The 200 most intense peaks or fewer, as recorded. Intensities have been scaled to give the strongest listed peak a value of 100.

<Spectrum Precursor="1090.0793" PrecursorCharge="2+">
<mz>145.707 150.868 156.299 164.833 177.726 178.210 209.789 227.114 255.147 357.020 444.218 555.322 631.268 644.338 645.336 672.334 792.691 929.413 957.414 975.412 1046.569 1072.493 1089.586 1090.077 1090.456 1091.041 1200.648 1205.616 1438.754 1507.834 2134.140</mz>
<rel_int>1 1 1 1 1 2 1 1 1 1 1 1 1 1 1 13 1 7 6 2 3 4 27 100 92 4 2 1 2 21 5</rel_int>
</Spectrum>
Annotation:
mz,ion
1200.648,y12
1507.834,y15 +PPL
1046.569,y20(2+)
444.218,b4
672.334,b6 +VE
1205.616,b11
255.147,y2-NH3
227.114,b2-NH3
645.336,b12-NH3(2+)
644.338,a6
1090.077,p(2+)
Leading candidate: SRAEVEPPLPETPPAPAPAPR
Est. probability: 90%
Modified residues: none | Chemical formula: C97H155N27O30 | Theoretical neutral mass: 2178.1433 Da | Precursor error: +0.3 ppm | Explained intensity: 48% | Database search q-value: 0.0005 | Protein match: protein kinase C (LOC113499200, A0A7E5W423)

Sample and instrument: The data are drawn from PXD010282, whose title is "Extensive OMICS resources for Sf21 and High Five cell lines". Species listed for the study: Spodoptera frugiperda and Trichoplusia ni. Conditions of this sample: strain: High Five; material: cells; extract: tryptic peptides, high pH reversed-phase prefractionated; method: MaxQuant Andromeda peak list, HCD FTMS. Protein digestion was performed with trypsin. Processing: isotope clusters collapsed and converted to charge 1; other peaks left as measured.